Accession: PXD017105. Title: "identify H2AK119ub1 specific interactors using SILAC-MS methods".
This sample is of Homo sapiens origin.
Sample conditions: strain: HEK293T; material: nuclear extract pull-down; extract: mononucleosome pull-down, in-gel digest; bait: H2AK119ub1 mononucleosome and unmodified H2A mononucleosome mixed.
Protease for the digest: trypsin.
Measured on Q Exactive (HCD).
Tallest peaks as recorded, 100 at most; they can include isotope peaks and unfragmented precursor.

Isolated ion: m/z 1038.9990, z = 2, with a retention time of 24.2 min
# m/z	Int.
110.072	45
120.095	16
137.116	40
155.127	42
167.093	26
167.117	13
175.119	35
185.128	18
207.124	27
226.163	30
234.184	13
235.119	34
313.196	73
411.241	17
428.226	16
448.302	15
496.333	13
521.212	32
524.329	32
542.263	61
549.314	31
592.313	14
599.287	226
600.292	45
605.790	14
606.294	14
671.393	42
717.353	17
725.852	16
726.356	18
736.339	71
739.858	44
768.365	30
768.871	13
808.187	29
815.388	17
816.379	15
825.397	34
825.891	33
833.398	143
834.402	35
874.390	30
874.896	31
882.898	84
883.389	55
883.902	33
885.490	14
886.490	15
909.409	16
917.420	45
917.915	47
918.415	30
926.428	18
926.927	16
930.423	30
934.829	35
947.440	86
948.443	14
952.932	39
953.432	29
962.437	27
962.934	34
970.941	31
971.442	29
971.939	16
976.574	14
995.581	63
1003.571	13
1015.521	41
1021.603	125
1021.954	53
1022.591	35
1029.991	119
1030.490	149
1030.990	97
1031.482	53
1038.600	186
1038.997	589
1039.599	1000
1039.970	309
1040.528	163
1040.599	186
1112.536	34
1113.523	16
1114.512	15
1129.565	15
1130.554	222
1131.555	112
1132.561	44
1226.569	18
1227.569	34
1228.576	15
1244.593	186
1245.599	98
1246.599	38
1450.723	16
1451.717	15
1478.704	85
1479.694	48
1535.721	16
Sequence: R(+10)IMLFTNEDNPHGNDSAK(+8) (99%)
Modified residues: a heavy SILAC label on R1 and a heavy SILAC label on K18
Formula: C74[13C]12H135N21[15N]6O30S
Mass error: +1.0 ppm
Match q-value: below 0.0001
Protein: X-ray repair cross-complementing protein 6 (XRCC6, P12956)
Protein's organism: Homo sapiens
Observed mass: 2075.983 Da
Order not shown by the fragments: R1-M3, T6-N7
Annotation: 110.07 -> immonium H | 137.12 -> y1-H2O | 155.13 -> y1 | 207.12 -> internal PH-CO | 226.16 -> y2 | 235.12 -> internal PH | 313.20 -> y3 | 411.24 -> b3 | 428.23 -> y4 | 496.33 -> a4 | 521.21 -> internal PHGND | 524.33 -> b4 | 542.26 -> y5 | 599.29 -> y6 | 600.29 -> y6 isotope | 671.39 -> b5 | 736.34 -> y7 | 739.86 -> b12++ | 768.37 -> b13++ | 768.87 -> b13++ isotope | 815.39 -> y8-H2O | 816.38 -> y8-NH3 | 825.40 -> b14++ | 833.40 -> y8 | 834.40 -> y8 isotope | 874.39 -> b15-NH3++ | 874.90 -> b15-NH3++ isotope | 882.90 -> b15++ | 886.49 -> b7 | 917.42 -> b16-H2O++ | 917.92 -> b16-H2O++ isotope | 918.42 -> b16-H2O++ 2nd isotope | 926.43 -> b16++ | 926.93 -> b16++ isotope | 930.42 -> y9-NH3 | 947.44 -> y9 | 948.44 -> y9 isotope | 952.93 -> b17-H2O++ | 953.43 -> b17-H2O++ isotope | 1015.52 -> b8 | 1029.99 -> p-H2O++ | 1030.49 -> p-H2O++ isotope | 1030.99 -> p-H2O++ 2nd isotope | 1031.48 -> p-H2O++ 3rd isotope | 1039.00 -> p++ | 1112.54 -> b9-H2O | 1113.52 -> b9-NH3 | 1130.55 -> b9 | 1131.56 -> b9 isotope | 1132.56 -> b9 2nd isotope | 1226.57 -> b10-H2O | 1227.57 -> b10-NH3 | 1228.58 -> b10-NH3 isotope | 1244.59 -> b10 | 1245.60 -> b10 isotope | 1246.60 -> b10 2nd isotope | 1478.70 -> b12 | 1535.72 -> b13